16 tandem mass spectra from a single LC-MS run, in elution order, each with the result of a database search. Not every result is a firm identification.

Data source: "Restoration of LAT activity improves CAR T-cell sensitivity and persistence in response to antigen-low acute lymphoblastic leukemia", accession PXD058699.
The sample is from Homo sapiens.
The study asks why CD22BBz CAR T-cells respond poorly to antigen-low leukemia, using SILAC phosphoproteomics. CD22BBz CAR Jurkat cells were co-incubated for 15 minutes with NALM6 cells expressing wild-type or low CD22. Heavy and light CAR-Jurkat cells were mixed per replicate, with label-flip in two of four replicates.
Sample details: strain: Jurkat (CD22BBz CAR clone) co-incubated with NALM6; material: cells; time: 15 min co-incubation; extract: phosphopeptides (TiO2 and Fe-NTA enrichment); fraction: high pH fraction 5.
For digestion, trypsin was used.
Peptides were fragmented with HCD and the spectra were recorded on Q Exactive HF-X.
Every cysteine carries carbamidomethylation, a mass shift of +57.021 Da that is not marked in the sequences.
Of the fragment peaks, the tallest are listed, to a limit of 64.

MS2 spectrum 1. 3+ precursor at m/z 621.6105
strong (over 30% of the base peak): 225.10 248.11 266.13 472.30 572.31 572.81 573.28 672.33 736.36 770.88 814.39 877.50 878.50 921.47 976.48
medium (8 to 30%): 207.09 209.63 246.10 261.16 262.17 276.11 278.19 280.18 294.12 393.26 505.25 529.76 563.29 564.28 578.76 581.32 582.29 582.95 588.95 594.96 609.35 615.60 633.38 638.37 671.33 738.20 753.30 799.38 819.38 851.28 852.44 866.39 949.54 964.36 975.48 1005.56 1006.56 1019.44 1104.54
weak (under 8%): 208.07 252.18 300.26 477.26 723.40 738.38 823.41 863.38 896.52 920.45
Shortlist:
1. HSS[Phospho]PTEER[Label:13C(6)]DEPAYPR[Label:13C(6)] | fairly high, 90%
Annotation: 225.10 = b2, 736.36 = y12^2, 814.39 = y14-H3PO4^2, 770.88 = y13-H3PO4^2, 294.12 = b3-H3PO4, 609.35 = y5, 588.95 = precursor-H3PO4^3, 578.76 = b10-H3PO4^2, 564.28 = y9-NH3^2, 278.19 = y2, 261.16 = y2-NH3, 207.09 = b2-H2O, 615.60 = precursor-H2O^3, 738.38 = y6, 863.38 = y14^2

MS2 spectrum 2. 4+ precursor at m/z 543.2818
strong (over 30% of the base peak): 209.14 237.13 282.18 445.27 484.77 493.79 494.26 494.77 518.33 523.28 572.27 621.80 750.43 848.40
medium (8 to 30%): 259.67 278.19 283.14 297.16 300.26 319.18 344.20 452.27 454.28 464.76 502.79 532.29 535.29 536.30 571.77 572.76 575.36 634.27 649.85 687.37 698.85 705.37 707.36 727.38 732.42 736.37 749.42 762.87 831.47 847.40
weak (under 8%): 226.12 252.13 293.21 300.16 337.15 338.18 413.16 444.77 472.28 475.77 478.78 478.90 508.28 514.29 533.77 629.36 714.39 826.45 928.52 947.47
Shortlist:
1. R[Label:13C(6)]SS[Phospho]PSAR[Label:13C(6)]PPDVPGQQPQAAK[Label:2H(4)] | medium, 70%
2. R[Label:13C(6)]S[Phospho]SPSAR[Label:13C(6)]PPDVPGQQPQAAK[Label:2H(4)] | very low, 25%
The doubt is over which residue is modified.
Annotation, assuming the first: 572.27 = b10^2, 621.80 = b11^2, 523.28 = b10-H3PO4^2, 518.33 = y5, 319.18 = b3-H3PO4, 762.87 = b14^2, 464.76 = y9^2, 831.47 = y8, 283.14 = int. PGQ, 649.85 = b13-H3PO4^2, 698.85 = b13^2, 259.67 = y5^2, 297.16 = int. PQA, 293.21 = y3, 252.13 = b5-H3PO4^2, 629.36 = y6-NH3, 928.52 = y9, 826.45 = b16-H3PO4^2, 514.29 = y10^2

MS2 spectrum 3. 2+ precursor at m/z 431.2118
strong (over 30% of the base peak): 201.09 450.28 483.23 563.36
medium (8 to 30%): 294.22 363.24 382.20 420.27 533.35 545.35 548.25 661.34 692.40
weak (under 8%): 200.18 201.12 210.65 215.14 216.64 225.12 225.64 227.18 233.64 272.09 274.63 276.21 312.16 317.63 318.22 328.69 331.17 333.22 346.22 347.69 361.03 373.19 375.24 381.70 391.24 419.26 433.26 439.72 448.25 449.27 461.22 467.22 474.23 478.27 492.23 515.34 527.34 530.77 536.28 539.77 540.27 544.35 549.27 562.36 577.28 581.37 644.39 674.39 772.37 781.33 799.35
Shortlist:
1. AEISS[Phospho]IR[Label:13C(6)] | low, 50%
2. AELSS[Phospho]IR[Label:13C(6)] | low, 50%
These differ only by I and L, which have the same mass.
Annotation, assuming the first: 563.36 = y5-H3PO4, 450.28 = y4-H3PO4, 201.09 = b2, 294.22 = y2, 661.34 = y5, 548.25 = y4, 363.24 = y3-H3PO4, 692.40 = y6-H3PO4, 461.22 = y3, 225.64 = y4-H3PO4^2, 201.12 = int. IS, 772.37 = y6-H2O, 331.17 = y5^2, 274.63 = y4^2, 276.21 = y2-H2O

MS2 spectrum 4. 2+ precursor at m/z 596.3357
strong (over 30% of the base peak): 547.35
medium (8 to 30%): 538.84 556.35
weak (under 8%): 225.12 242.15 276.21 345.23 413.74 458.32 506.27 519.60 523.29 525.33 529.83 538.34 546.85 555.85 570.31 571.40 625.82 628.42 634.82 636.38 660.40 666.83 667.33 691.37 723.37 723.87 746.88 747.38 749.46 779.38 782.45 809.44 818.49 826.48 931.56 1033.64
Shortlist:
1. R[Label:13C(6)]LS[Phospho]IIGPTSR[Label:13C(6)] | high, 98%
Annotation: 547.35 = precursor-H3PO4^2, 345.23 = b3-H3PO4, 749.46 = y7, 523.29 = y5, 818.49 = y8-H3PO4, 931.56 = y9-H3PO4, 276.21 = b2, 636.38 = y6, 458.32 = b4-H3PO4, 628.42 = b6-H3PO4, 506.27 = b9^2, 571.40 = b5-H3PO4

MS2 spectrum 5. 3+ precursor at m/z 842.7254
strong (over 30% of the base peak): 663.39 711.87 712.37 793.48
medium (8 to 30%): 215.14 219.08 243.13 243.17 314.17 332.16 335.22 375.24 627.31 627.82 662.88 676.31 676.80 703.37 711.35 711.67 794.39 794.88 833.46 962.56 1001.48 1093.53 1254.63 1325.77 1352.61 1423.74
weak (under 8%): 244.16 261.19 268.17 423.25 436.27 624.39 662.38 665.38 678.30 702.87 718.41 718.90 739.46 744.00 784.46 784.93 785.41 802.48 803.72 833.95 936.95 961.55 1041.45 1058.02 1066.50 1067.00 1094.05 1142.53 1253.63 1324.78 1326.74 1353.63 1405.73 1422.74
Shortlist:
1. LEAIEDDSVK[Label:2H(4)]ETDS[Phospho]SSASAATPSK[Label:2H(4)] | very low, 25%
2. LEAIEDDSVK[Label:2H(4)]ETDSSS[Phospho]ASAATPSK[Label:2H(4)] | very low, 25%
3. LEAIEDDSVK[Label:2H(4)]ETDSS[Phospho]SASAATPSK[Label:2H(4)] | very low, 25%
4. LEAIEDDSVK[Label:2H(4)]ET[Phospho]DSSSASAATPSK[Label:2H(4)] | very low, 10%
The doubt is over which residue is modified.
Annotation, assuming the first: 243.13 = b2, 314.17 = b3, 335.22 = y3, 215.14 = a2, 1093.53 = y22-H3PO4^2, 1001.48 = y20-H3PO4^2, 1058.02 = y21-H3PO4^2, 1041.45 = y20-H2O^2, 436.27 = y4, 665.38 = y7, 1142.53 = y22^2, 936.95 = y19-H3PO4^2

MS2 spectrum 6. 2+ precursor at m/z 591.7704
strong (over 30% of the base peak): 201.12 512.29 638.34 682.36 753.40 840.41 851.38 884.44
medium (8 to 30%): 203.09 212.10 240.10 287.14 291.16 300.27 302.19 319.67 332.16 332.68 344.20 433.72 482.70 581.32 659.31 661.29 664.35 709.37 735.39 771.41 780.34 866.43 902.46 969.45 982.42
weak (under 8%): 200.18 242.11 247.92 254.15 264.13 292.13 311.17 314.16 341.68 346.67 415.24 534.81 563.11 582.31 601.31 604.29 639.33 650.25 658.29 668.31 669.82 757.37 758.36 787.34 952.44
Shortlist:
1. SLMATS[Phospho]PAYR[Label:13C(6)] | high, 99%
Annotation: 512.29 = y4, 201.12 = b2, 884.44 = y8-H3PO4, 753.40 = y7-H3PO4, 682.36 = y6-H3PO4, 851.38 = y7, 581.32 = y5-H3PO4, 982.42 = y8, 332.16 = b3, 203.09 = int. MA, 780.34 = y6, 291.16 = y5-H3PO4^2, 482.70 = y8-H2O^2, 344.20 = y2, 415.24 = y3, 314.16 = b3-H2O, 341.68 = y6-H3PO4^2

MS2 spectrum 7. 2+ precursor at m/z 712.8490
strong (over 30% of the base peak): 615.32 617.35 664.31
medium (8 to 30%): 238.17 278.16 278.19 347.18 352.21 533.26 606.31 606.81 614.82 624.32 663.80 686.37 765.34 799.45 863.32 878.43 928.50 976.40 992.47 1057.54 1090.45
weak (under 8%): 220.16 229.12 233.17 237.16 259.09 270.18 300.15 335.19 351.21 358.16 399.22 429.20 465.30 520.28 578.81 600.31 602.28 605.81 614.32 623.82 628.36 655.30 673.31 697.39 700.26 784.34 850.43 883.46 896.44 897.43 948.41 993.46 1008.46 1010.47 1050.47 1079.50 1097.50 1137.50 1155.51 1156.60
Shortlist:
1. VAVEELS[Phospho]PGGQPR[Label:13C(6)] | high, 99%
Annotation: 617.35 = y6, 799.45 = y8-H3PO4, 1057.54 = y10-H3PO4, 928.50 = y9-H3PO4, 278.19 = y2, 686.37 = y7-H3PO4, 784.34 = y7, 270.18 = b3, 897.43 = y8, 1156.60 = y11-H3PO4, 578.81 = y11-H3PO4^2, 614.32 = y12-H3PO4^2, 1155.51 = y10, 358.16 = int. VEE, 399.22 = b4, 1137.50 = y10-H2O, 1008.46 = y9-H2O, 429.20 = int. AVEE, 300.15 = int. AVE

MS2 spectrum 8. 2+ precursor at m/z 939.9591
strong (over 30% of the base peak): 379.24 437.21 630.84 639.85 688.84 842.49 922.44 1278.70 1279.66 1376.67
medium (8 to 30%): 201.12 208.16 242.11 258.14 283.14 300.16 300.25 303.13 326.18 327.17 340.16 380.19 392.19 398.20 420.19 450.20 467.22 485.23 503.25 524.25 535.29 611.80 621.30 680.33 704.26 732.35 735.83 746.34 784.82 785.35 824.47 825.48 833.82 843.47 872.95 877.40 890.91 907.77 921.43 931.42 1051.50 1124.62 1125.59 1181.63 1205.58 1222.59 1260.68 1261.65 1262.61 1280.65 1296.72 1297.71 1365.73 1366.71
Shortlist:
1. SLGSASPGPGQPPLSS[Phospho]PTR[Label:13C(6)] | fairly high, 90%
2. SLGSASPGPGQPPLS[Phospho]SPTR[Label:13C(6)] | very low, 5%
The doubt is over which residue is modified.
Annotation, assuming the first: 842.49 = y8-H3PO4, 1376.67 = y13, 688.84 = y13^2, 1278.70 = y13-H3PO4, 437.21 = int. PGPGQ, 379.24 = y3, 639.85 = y13-H3PO4^2, 922.44 = b11-NH3, 1222.59 = y11, 732.35 = y14^2, 1124.62 = y11-H3PO4, 398.20 = b5-H2O, 283.14 = int. PGQ, 485.23 = b6-H2O, 921.43 = b11-H2O, 1365.73 = y14-H3PO4, 746.34 = y6, 503.25 = b6, 258.14 = b3, 327.17 = b4-H2O, 1181.63 = y12-H3PO4, 535.29 = y5-H3PO4, 380.19 = int. PGQP, 201.12 = b2, 1051.50 = y9-NH3, 1205.58 = y11-NH3, 303.13 = int. GSAS, 242.11 = int. SPG, 611.80 = y11^2, 680.33 = y13-NH3^2, 340.16 = int. GPGQ

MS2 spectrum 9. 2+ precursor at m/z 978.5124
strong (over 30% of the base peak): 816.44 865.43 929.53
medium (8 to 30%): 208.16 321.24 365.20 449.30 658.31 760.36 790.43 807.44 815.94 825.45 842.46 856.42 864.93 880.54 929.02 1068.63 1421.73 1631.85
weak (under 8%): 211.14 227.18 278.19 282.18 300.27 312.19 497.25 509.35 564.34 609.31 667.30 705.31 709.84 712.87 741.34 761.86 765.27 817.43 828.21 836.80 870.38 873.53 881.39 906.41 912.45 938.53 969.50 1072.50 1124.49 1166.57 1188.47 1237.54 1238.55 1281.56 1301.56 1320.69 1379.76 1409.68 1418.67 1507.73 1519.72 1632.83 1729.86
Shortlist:
1. LIPITGGNAR[Label:13C(6)]S[Phospho]PEDQLGK[Label:2H(4)] | fairly high, 90%
Annotation: 816.44 = y16-H3PO4^2, 865.43 = y16^2, 929.53 = precursor-H3PO4^2, 790.43 = y7, 856.42 = y16-H2O^2, 1068.63 = b11-H3PO4, 208.16 = y2, 449.30 = y4, 321.24 = y3, 760.36 = y14^2, 1421.73 = y14-H3PO4, 227.18 = b2, 1320.69 = y13-H3PO4, 312.19 = int. PIT, 1507.73 = b14, 1729.86 = y16, 211.14 = int. IP, 1519.72 = y14, 1418.67 = y13, 969.50 = precursor-H2O^2, 564.34 = y5, 709.84 = y13^2

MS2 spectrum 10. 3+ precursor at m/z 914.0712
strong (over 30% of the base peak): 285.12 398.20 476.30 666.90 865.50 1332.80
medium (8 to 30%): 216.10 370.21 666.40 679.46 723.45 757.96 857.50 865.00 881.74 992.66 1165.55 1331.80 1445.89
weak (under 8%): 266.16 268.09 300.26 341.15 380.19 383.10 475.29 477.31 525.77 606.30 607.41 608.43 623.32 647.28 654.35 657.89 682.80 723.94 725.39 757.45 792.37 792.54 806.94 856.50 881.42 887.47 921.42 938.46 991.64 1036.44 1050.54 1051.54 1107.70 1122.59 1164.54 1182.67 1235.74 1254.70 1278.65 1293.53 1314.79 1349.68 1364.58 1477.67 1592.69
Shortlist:
1. GR[Label:13C(6)]AEGEWEDQEALDYFSDK[Label:2H(4)]ES[Phospho]GK[Label:2H(4)] | low, 50%
2. GR[Label:13C(6)]AEGEWEDQEALDYFS[Phospho]DK[Label:2H(4)]ESGK[Label:2H(4)] | very low, 30%
The doubt is over which residue is modified.
Annotation, assuming the first: 1165.55 = y10-H3PO4, 1036.44 = b9, 881.42 = precursor-H3PO4^3, 921.42 = b8, 887.47 = y8-H3PO4, 1278.65 = y11-H3PO4, 1364.58 = b12, 792.37 = b7, 1592.69 = b14, 606.30 = b6, 1050.54 = y9-H3PO4, 647.28 = b11^2, 525.77 = y9-H3PO4^2, 1293.53 = b11, 1349.68 = y12-H3PO4, 1477.67 = b13, 682.80 = b12^2

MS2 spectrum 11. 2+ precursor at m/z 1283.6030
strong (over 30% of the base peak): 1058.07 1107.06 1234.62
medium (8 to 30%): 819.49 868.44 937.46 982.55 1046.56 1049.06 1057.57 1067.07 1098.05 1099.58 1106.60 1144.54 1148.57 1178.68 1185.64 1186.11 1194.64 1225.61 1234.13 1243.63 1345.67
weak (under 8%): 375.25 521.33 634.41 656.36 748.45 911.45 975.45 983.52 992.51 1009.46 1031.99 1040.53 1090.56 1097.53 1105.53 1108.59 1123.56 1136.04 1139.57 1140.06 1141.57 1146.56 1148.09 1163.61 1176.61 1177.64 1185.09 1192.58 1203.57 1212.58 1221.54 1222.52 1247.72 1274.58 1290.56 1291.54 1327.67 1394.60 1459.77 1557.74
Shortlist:
1. ATT[Phospho]PPNQGR[Label:13C(6)]PDS[Phospho]PVYANLQELK[Label:2H(4)] | fairly high, 85%
Annotation: 1058.07 = y19-H3PO4^2, 1107.06 = y19^2, 1234.62 = precursor-H3PO4^2, 1178.68 = y10, 1148.57 = y20-H3PO4^2, 1098.05 = y19-H2O^2, 819.49 = y7, 982.55 = y8, 1345.67 = y11, 1290.56 = b12-H3PO4, 1221.54 = b11, 656.36 = int. PPNQGR[Label:13C(6)], 1009.46 = b9, 748.45 = y6, 521.33 = y4, 1327.67 = y11-H2O, 1123.56 = b11-H3PO4, 1557.74 = y13, 1459.77 = y13-H3PO4, 375.25 = y3-H2O, 634.41 = y5

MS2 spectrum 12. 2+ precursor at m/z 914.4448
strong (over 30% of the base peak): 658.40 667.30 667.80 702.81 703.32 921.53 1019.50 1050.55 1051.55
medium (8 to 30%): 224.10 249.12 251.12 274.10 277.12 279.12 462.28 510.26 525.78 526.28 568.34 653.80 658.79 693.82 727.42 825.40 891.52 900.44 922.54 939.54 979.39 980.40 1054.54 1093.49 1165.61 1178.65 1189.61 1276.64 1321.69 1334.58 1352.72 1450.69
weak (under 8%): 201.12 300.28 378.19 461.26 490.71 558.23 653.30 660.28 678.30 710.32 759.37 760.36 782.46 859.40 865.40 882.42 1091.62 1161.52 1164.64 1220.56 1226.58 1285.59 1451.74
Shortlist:
1. MFVSSSGLPPS[Phospho]PVPSPR[Label:13C(6)] | high, 99%
Annotation: 1019.50 = y9, 921.53 = y9-H3PO4, 658.40 = y6, 279.12 = b2, 462.28 = y4, 251.12 = a2, 510.26 = y9^2, 825.40 = y7, 727.42 = y7-H3PO4, 1178.65 = y12-H3PO4, 1352.72 = y14-H3PO4, 1189.61 = y11, 1450.69 = y14, 1276.64 = y12, 1091.62 = y11-H3PO4, 558.23 = int. PPS[Phospho]PV, 678.30 = b7-H2O, 378.19 = b3, 461.26 = y9-H3PO4^2

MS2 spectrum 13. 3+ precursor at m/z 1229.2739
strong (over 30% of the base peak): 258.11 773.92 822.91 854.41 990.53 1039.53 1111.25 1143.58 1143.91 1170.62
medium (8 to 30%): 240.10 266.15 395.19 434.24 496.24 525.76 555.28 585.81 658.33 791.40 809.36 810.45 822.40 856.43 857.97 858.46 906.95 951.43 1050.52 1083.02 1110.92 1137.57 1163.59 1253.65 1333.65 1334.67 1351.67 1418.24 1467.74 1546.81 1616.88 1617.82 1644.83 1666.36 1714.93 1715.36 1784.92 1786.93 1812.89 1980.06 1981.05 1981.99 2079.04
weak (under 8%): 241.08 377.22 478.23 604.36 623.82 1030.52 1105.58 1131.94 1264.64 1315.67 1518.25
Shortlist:
1. EQPPAETPTDAAVLTSPPAPAPPVT[Phospho]PSK[Label:2H(4)]PMAGTTDR[Label:13C(6)] | fairly high, 90%
Annotation: 1143.91 = y34^3+i, 822.91 = y15^2, 854.41 = y8, 1039.53 = y20^2, 1170.62 = y11, 990.53 = y20-H3PO4^2, 1143.58 = y34^3, 258.11 = b2, 773.92 = y15-H3PO4^2, 266.15 = int. PPA, 906.95 = y17^2, 496.24 = int. PPAET, 395.19 = int. PPAE, 1644.83 = y15, 1617.82 = y32^2, 1666.36 = y33^2, 434.24 = int. PPAPA, 240.10 = b2-H2O, 951.43 = b9, 1981.05 = y20-H3PO4+i, 1546.81 = y15-H3PO4, 585.81 = y11^2, 1714.93 = y17-H3PO4, 1418.24 = y29-H3PO4^2, 1812.89 = y17, 857.97 = y17-H3PO4^2, 1253.65 = y12-H3PO4, 1980.06 = y20-H3PO4, 555.28 = y5, 241.08 = b2-NH3, 1030.52 = y20-H2O^2

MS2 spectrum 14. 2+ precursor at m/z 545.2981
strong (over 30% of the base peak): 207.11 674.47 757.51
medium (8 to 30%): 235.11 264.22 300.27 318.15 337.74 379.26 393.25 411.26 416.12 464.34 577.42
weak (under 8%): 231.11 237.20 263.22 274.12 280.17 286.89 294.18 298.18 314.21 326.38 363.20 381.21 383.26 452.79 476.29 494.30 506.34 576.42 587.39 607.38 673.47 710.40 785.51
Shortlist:
1. SFT[Phospho]PLSILK[Label:2H(4)] | high, 99%
Annotation: 207.11 = a2, 674.47 = y6, 757.51 = y7-H3PO4, 379.26 = y7-H3PO4^2, 235.11 = b2, 318.15 = b3-H3PO4, 337.74 = y6^2, 464.34 = y4, 577.42 = y5, 264.22 = y2, 411.26 = int. PLSI, 416.12 = b3, 452.79 = y8-H3PO4^2, 280.17 = int. PLS-H2O, 298.18 = int. PLS, 314.21 = int. LSI

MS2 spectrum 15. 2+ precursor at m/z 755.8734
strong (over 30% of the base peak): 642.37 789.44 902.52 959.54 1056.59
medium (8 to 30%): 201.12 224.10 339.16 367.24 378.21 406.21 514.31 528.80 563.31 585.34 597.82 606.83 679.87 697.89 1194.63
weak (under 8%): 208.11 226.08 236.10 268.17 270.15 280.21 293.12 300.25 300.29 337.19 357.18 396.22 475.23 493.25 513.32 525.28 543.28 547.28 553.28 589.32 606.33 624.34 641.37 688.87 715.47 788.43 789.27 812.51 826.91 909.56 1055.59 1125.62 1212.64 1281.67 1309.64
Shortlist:
1. LSSS[Phospho]PGLFGAFSVR[Label:13C(6)] | high, 98%
Annotation: 789.44 = y7, 642.37 = y6, 1056.59 = y10, 902.52 = y8, 959.54 = y9, 563.31 = y11-H3PO4^2, 201.12 = b2, 514.31 = y4, 528.80 = y10^2, 367.24 = y3, 585.34 = y5, 606.83 = y12-H3PO4^2, 1125.62 = y11-H3PO4, 357.18 = b4-H3PO4, 268.17 = int. PGL, 270.15 = b3-H2O, 1212.64 = y12-H3PO4, 624.34 = b7-H3PO4, 280.21 = y2

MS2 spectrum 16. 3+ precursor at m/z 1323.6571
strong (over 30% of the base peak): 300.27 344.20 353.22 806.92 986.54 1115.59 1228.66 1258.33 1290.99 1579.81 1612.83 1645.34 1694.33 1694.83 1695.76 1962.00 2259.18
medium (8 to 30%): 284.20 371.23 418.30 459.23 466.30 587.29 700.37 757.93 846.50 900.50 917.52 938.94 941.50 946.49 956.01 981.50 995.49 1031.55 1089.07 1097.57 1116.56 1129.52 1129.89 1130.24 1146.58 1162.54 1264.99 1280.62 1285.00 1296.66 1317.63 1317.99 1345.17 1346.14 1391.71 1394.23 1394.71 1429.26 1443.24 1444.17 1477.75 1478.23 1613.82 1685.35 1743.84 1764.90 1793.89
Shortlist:
1. GILSLPHQAS[Phospho]PVSR[Label:13C(6)]T[Phospho]PSLPAVDTSYINTSLIQDYR[Label:13C(6)] | fairly high, 85%
2. GILSLPHQAS[Phospho]PVS[Phospho]R[Label:13C(6)]TPSLPAVDTSYINTSLIQDYR[Label:13C(6)] | very low, 10%
The doubt is over which residue is modified.
Annotation, assuming the first: 1962.00 = y17, 1694.83 = y14, 1290.99 = precursor-H3PO4^3, 344.20 = y2, 986.54 = b10-H3PO4, 1579.81 = y13, 2259.18 = y20, 353.22 = b4-H2O, 1694.33 = y30-H3PO4^2, 1115.59 = y9, 806.92 = b15-H3PO4^2, 1228.66 = y10, 1612.83 = b15-H3PO4, 995.49 = b18-H2O^2, 981.50 = y17^2, 1394.71 = y24^2, 1391.71 = y11, 1443.24 = y25^2, 371.23 = b4, 466.30 = b5-H2O, 1097.57 = y9-H2O, 587.29 = y4, 900.50 = y7, 1280.62 = b12, 1394.23 = y25-H3PO4^2, 1345.17 = y23^2, 1477.75 = y26-H3PO4^2, 938.94 = b17-H2O^2, 1089.07 = b21-H3PO4^2, 700.37 = y5, 284.20 = b3, 1793.89 = y15, 1317.99 = precursor-NH3^3, 846.50 = b8, 1146.58 = b22-H3PO4^2, 917.52 = b9, 459.23 = y3